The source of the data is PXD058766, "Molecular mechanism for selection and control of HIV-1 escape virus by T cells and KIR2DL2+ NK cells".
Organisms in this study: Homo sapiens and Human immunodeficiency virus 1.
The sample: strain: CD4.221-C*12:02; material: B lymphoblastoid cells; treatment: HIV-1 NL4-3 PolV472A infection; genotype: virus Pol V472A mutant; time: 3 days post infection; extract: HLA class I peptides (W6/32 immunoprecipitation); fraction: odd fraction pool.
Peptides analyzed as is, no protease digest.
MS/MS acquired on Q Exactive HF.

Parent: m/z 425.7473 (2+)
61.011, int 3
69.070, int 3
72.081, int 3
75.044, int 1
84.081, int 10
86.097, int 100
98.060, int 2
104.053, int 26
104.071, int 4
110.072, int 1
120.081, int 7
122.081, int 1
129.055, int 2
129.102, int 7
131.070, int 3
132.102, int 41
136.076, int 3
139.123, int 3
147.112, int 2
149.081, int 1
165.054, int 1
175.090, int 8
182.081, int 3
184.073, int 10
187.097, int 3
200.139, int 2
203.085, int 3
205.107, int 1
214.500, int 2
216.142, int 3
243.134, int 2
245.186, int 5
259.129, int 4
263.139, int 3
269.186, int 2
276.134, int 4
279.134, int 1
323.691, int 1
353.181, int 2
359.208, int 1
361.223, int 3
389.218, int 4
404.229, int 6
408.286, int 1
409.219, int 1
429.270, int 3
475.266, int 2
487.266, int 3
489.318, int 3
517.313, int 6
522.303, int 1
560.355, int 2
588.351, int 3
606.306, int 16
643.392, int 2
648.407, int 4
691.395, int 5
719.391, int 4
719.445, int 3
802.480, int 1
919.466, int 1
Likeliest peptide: MAKFGAIL (confidence 95%)
PTMs: none | Monoisotopic mass: 849.4782 Da | Bonds covered: 4 of 7 | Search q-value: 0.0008 | Species: Homo sapiens
What each peak is: 84.081 -> immonium K-NH3 | 86.097 -> immonium L/I | 104.053 -> immonium M | 120.081 -> immonium F | 132.102 -> y1 | 175.090 -> a2 | 200.139 -> int(AK) | 203.085 -> b2 | 245.186 -> y2 | 276.134 -> int(FGA) | 389.218 -> int(FGAI) | 404.229 -> int(AKFG) | 606.306 -> b6 | 648.407 -> y6 | 691.395 -> a7 | 719.391 -> b7 | 719.445 -> y7